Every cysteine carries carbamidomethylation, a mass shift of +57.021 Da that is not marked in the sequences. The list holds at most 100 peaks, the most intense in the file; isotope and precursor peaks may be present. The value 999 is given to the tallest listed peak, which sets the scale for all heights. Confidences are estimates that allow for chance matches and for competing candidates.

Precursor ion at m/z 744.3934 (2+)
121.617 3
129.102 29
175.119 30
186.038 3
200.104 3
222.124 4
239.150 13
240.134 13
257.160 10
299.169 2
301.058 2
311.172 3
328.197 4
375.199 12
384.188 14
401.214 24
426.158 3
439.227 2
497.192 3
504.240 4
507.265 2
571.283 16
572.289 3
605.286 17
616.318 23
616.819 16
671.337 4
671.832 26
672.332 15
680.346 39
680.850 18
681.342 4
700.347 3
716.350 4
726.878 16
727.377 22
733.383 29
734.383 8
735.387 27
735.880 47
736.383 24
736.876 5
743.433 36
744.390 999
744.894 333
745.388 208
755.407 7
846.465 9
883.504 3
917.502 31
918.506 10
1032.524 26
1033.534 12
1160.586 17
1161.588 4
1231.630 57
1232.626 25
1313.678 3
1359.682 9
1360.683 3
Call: KQAQDAIKTEAER
ID confidence: very strong
Formula: C61H106N20O23; Neutral mass: 1486.772 Da; Order taken from the database: A11-E12
Identified fragments: 175.119 is y1+; 200.104 is QA internal; 239.150 is b2-H2O+; 240.134 is b2-NH3+; 257.160 is b2+; 311.172 is b3-NH3+; 328.197 is b3+; 375.199 is y3+; 439.227 is b4-NH3+; 504.240 is y4+; 571.283 is b5+; 572.289 is b5+ M+1; 605.286 is y5+; 616.318 is y11++; 616.819 is y11++ M+1; 671.337 is y12-H2O++; 671.832 is y12-NH3++; 672.332 is y12-NH3++ M+1; 680.346 is y12++; 680.850 is y12++ M+1; 716.350 is y6-NH3+; 733.383 is y6+; 734.383 is y6+ M+1; 735.387 is precursor-H2O++; 735.880 is precursor-NH3++; 736.383 is precursor-NH3++ M+1; 744.390 is precursor++; 744.894 is precursor++ M+1; 755.407 is b7+; 846.465 is y7+; 883.504 is b8+; 917.502 is y8+; 918.506 is y8+ M+1; 1032.524 is y9+; 1033.534 is y9+ M+1; 1160.586 is y10+; 1161.588 is y10+ M+1; 1231.630 is y11+; 1232.626 is y11+ M+1; 1313.678 is b12+; 1359.682 is y12+; 1360.683 is y12+ M+1

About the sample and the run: The peptides come from proteins digested with trypsin.